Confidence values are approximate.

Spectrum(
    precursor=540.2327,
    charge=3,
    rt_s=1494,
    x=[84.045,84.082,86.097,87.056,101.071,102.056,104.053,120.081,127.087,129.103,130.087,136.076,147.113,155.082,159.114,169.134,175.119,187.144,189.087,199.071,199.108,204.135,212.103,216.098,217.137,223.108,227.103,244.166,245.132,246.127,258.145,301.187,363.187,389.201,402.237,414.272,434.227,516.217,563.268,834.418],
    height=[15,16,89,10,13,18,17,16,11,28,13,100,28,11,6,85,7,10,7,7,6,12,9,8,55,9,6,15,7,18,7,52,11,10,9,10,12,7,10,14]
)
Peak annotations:
- 147.113: y1 +K
- 363.187: y3 +SE
- 434.227: y4 +A
- 563.268: y5 +E
- 199.108: b2 +TP
- 129.103: y1-H2O
- 130.087: y1-NH3
- 258.145: y2-H2O
- 84.045: imm. E-H2O
- 84.082: imm. K-NH3
- 102.056: imm. E
- 136.076: imm. Y
Call: TPEEGEYSYEASEK - high, 90%
PTMs: none
Molecular formula: C69H99N15O30
Theoretical neutral mass: 1617.6682 Da
Error: +5.0 ppm
Bond coverage: 5 of 13
Protein: Microtubule associated protein 1B (MAP1B, A0ABI7Y8G7)
Protein positions: 1951-1964
Taxon: Felis catus

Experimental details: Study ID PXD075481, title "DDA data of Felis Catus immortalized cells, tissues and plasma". The sample comes from Felis catus. Sample details: material: brain tissue; health: healthy. Peptides were generated by digestion with trypsin. Instrument: Q Exactive HF; fragmentation: HCD.